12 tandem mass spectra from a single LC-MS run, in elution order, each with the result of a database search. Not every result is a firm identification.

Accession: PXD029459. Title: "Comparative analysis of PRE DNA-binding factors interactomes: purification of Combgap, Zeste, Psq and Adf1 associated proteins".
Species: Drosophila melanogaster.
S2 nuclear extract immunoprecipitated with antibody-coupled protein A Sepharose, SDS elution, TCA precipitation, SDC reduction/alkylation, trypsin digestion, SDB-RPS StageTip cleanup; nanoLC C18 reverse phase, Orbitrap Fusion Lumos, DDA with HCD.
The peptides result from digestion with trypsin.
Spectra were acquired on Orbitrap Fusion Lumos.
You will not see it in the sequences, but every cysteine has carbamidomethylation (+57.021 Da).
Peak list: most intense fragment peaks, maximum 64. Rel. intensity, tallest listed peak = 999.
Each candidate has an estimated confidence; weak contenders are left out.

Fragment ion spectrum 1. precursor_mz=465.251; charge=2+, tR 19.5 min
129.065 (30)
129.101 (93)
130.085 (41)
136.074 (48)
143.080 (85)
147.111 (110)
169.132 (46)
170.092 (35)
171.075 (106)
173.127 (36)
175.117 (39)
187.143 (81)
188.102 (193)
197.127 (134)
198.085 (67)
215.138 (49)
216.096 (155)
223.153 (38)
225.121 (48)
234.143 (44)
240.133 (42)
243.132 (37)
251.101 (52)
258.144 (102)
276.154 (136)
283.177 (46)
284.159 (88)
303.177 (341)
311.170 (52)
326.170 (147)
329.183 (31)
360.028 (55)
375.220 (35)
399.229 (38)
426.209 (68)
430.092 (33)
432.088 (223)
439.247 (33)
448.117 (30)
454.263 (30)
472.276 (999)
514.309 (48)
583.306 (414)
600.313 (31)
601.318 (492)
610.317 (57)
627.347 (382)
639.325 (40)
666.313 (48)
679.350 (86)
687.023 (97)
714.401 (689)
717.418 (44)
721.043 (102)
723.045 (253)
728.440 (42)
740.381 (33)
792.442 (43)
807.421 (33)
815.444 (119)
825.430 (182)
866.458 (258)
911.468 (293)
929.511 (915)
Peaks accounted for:
mz,ion
129.101,y1-18
130.085,y1-17
147.111,y1
169.132,int. PV-28
187.143,int. TL-28
188.102,a2
197.127,int. PV
198.085,b2-18
215.138,int. TL
216.096,b2
225.121,int. LE-18
243.132,int. LE
258.144,y2-18
276.154,y2
311.170,b3-18
326.170,int. EPV
329.183,b3
375.220,y3
399.229,y7-18^2+
454.263,y4-18
472.276,y4
583.306,y5-18
601.318,y5
714.401,y6
815.444,y7
Suggested sequence: NTLEPVEK, probability 99%

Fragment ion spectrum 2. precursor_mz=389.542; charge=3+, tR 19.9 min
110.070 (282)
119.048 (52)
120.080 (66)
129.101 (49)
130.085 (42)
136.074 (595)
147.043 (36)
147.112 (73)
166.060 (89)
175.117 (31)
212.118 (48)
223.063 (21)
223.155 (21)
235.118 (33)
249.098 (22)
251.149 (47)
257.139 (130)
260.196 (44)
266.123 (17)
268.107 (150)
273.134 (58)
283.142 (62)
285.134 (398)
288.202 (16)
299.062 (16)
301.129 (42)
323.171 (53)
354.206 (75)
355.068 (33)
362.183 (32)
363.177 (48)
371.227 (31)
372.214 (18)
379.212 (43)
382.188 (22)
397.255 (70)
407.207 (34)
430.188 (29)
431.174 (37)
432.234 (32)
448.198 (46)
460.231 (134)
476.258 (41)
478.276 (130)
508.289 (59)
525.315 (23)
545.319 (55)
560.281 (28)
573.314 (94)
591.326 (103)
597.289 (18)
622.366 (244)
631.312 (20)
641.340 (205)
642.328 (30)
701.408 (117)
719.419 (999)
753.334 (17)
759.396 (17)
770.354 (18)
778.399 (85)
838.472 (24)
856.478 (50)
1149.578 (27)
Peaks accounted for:
mz,ion
110.070,Imm-H
120.080,Imm-F
129.101,y1-18
130.085,y1-17
136.074,Imm-Y
147.112,y1
223.155,int. HL-28
235.118,int. HP
251.149,int. HL
257.139,int. FH-28
260.196,y2
266.123,int. QH
283.142,a2
285.134,int. FH
323.171,int. PPQ
363.177,int. PQH
382.188,int. FHP
397.255,y3
430.188,b3-18
448.198,b3
460.231,int. HPPQ
476.258,int. PQHL
508.289,y4-17
525.315,y4
573.314,int. PPQHL
622.366,y5
719.419,y6
753.334,b6-17
770.354,b6
856.478,y7
Suggested sequence: YFHPPQHLK, probability 99%

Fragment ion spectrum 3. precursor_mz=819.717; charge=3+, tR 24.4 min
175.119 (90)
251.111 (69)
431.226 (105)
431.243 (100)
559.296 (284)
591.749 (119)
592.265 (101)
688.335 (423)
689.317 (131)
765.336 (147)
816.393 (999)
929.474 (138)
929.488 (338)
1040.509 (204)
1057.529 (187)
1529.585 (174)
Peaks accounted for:
mz,ion
175.119,y1
431.243,y3
559.296,y4
688.335,y5
816.393,y6
929.474,y7
1040.509,y8-17
1057.529,y8
Suggested sequence: QLAAEHGNYDTAEQLQEQQQR, probability 90%

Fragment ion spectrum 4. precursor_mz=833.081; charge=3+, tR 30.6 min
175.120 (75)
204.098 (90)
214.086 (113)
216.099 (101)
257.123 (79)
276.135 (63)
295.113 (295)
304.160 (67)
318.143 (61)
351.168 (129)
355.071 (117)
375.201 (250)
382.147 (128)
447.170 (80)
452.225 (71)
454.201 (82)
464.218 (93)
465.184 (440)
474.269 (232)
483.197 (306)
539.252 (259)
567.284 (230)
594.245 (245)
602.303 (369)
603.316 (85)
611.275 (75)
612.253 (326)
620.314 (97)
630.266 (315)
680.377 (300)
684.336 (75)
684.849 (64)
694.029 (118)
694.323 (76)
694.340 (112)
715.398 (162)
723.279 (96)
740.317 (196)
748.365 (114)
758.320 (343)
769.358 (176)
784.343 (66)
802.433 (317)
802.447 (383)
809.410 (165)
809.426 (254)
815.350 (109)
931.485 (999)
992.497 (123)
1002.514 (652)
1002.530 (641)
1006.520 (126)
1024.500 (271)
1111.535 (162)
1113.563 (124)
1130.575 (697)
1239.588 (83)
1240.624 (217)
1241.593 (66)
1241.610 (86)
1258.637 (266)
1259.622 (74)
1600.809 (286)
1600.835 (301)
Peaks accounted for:
mz,ion
175.120,y1
216.099,int. SQ
257.123,int. QQ
304.160,y2
375.201,y3
454.201,b4
474.269,y4
567.284,b5
620.314,b11^2+
680.377,b6
684.336,b12^2+
684.849,y12-18^2+
715.398,y6
748.365,b13^2+
802.447,y7
809.410,b7
931.485,y8
1002.514,y9
1024.500,b9
1111.535,b10
1113.563,y10-17
1130.575,y10
1239.588,b11
1240.624,y11-18
1241.610,y11-17
1258.637,y11
Suggested sequence: TSHQLLESQSQQQAESLQVAER, probability 99%

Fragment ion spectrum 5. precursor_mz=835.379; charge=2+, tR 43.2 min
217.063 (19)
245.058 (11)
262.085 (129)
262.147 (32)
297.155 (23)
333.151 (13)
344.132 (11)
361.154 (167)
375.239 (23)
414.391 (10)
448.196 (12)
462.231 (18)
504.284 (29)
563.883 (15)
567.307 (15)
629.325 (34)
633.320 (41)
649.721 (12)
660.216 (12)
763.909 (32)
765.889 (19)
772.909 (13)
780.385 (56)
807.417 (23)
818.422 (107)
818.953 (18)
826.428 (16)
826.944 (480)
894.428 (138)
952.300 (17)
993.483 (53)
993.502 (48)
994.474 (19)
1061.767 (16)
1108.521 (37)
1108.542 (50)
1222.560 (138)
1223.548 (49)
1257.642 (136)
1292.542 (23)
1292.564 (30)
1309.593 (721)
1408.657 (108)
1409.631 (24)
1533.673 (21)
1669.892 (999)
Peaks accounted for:
mz,ion
245.058,b2-17
262.085,b2
262.147,y2
297.155,b3-64
344.132,b3-17
361.154,b3
375.239,y3
504.284,y4
633.320,y5
780.385,y6
894.428,y7
993.502,y8
1108.521,y9
1222.560,y10
1292.564,y11-17
1309.593,y11
1408.657,y12
Suggested sequence: M(+15.99)NVSNDVNFEELSR, probability 99%

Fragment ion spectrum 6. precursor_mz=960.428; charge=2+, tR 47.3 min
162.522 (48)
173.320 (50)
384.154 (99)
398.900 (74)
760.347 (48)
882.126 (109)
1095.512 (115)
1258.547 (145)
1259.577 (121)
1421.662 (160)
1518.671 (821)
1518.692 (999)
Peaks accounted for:
mz,ion
384.154,b4-18
1095.512,y9
1421.662,y11
1518.692,y12
Suggested sequence: DATNPYYDEAHSFVYK, probability 60%; else anything else, probability 40%

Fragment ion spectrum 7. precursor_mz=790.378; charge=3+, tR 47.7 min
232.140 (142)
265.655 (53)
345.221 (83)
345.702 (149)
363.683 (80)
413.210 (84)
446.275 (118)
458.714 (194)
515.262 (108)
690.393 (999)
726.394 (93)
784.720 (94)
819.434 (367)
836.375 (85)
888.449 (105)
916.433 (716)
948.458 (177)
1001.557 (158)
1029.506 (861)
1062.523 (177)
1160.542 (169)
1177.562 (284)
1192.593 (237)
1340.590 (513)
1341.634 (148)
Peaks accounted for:
mz,ion
232.140,y2
345.221,y3
345.702,y6^2+
446.275,y4
458.714,b8^2+
515.262,b9^2+
690.393,y6
819.434,y7
916.433,b8
1029.506,b9
1062.523,y9
1160.542,y10-17
1177.562,y10
1192.593,b10
1340.590,y11
Suggested sequence: TSRPNTCVIYDNEEPFTIGR, probability 90%

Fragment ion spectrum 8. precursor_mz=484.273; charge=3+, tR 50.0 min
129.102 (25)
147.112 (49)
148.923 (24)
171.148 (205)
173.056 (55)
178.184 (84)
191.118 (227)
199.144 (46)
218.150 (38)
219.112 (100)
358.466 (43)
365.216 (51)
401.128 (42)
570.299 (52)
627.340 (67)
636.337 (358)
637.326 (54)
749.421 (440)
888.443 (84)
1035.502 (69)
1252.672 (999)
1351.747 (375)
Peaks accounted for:
mz,ion
129.102,y1-18
147.112,y1
171.148,a2
191.118,int. FA-28
199.144,b2
218.150,y2
219.112,int. FA
365.216,y3
570.299,y9^2+
1252.672,y10
1351.747,y11
Suggested sequence: VVLDRENIFFAK, probability 99%

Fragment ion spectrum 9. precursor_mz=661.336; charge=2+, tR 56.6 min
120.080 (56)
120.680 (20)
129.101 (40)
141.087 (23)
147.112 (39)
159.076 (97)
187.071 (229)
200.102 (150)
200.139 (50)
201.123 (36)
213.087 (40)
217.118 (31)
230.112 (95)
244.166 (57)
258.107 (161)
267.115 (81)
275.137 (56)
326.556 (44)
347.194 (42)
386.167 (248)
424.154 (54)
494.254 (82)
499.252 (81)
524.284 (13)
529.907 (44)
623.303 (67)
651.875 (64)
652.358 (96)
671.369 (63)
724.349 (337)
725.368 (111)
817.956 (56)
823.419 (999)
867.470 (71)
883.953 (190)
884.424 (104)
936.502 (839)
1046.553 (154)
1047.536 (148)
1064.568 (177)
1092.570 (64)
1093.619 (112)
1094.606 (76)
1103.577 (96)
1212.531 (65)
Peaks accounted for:
mz,ion
120.080,Imm-F
129.101,y1-18
147.112,y1
159.076,a2
187.071,b2
200.102,int. AQ
201.123,int. VT
230.112,a3
258.107,b3
347.194,y3
386.167,b4
494.254,y4
499.252,b5
623.303,y5
724.349,y6
823.419,y7
936.502,y8
1046.553,y9-18
1047.536,y9-17
1064.568,y9
Suggested sequence: DAAQIVTEFAEK, probability 99%

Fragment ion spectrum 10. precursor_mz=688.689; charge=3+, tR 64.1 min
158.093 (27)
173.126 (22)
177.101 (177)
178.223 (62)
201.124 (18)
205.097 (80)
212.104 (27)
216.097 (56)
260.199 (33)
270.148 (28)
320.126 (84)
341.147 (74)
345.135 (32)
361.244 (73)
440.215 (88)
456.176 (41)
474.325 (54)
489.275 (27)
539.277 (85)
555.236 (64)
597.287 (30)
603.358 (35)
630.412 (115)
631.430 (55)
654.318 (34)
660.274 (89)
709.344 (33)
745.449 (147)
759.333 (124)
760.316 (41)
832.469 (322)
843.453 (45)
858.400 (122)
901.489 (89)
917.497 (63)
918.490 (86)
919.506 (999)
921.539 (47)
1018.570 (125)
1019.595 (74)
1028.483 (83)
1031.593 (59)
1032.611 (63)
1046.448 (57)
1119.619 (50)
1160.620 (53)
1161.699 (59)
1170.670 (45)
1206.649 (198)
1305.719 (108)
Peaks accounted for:
mz,ion
173.126,int. TV-28
177.101,a2
201.124,int. TV
205.097,b2
212.104,int. PN
260.199,y2
320.126,b3
361.244,y3
440.215,int. PNEV
474.325,y4
539.277,int. PNEVV
630.412,y6
660.274,b6
745.449,y7
759.333,b7
832.469,y8
858.400,b8
901.489,y9-18
919.506,y9
1018.570,y10
1028.483,b10-18
1119.619,y11
1206.649,y12
1305.719,y13
Suggested sequence: GFDPNEVVSTVSSDGVLTLK, probability 99%

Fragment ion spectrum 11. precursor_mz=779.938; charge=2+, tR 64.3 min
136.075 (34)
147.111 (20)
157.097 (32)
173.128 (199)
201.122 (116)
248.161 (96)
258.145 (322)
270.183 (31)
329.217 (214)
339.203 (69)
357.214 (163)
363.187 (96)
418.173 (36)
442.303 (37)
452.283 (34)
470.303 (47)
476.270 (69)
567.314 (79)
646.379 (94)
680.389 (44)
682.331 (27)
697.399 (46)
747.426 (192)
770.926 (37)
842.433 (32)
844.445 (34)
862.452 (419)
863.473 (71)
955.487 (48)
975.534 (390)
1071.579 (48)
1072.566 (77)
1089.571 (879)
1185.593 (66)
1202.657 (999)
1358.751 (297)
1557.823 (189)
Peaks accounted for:
mz,ion
147.111,y1
157.097,int. GV
173.128,a2
201.122,b2
248.161,y2
258.145,b3
270.183,int. LGV
329.217,a4
339.203,b4-18
357.214,b4
363.187,y3
442.303,a5
452.283,b5-18
470.303,b5
476.270,y4
567.314,b6-17
646.379,y6
680.389,b7-17
747.426,y7
770.926,precursor-18^2+
844.445,y8-18
862.452,y8
975.534,y9
1071.579,y10-18
1072.566,y10-17
1089.571,y10
1202.657,y11
1358.751,y13
Suggested sequence: SLGVLNLDTGLLDTK, probability 99%

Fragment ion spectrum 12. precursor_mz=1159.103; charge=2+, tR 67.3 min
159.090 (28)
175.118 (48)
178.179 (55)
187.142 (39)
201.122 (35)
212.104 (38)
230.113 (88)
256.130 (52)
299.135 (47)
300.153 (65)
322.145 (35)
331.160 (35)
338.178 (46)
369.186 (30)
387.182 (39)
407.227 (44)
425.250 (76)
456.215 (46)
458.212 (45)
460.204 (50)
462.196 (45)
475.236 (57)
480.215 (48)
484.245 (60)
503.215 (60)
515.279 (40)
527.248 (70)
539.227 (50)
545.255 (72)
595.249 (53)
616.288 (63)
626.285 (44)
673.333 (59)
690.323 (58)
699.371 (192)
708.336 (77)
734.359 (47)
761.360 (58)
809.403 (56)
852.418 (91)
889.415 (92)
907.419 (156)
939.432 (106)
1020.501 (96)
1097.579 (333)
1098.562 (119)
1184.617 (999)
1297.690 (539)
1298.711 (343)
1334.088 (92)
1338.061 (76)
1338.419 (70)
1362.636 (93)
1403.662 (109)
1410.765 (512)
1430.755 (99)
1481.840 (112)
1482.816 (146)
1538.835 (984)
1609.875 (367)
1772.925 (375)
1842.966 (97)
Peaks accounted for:
mz,ion
201.122,a2
230.113,int. ASA
387.182,b4
456.215,b5-18
527.248,b6-18
545.255,b6
690.323,b7-18
761.360,b8-18
889.415,b10-18
907.419,b10
1020.501,b11
1097.579,y9
1184.617,y10
1297.690,y11
1410.765,y12
1481.840,y13
1538.835,y14
1609.875,y15
1772.925,y16
Suggested sequence: LDSASAYAGAIISPYYDSLLVK, probability 90%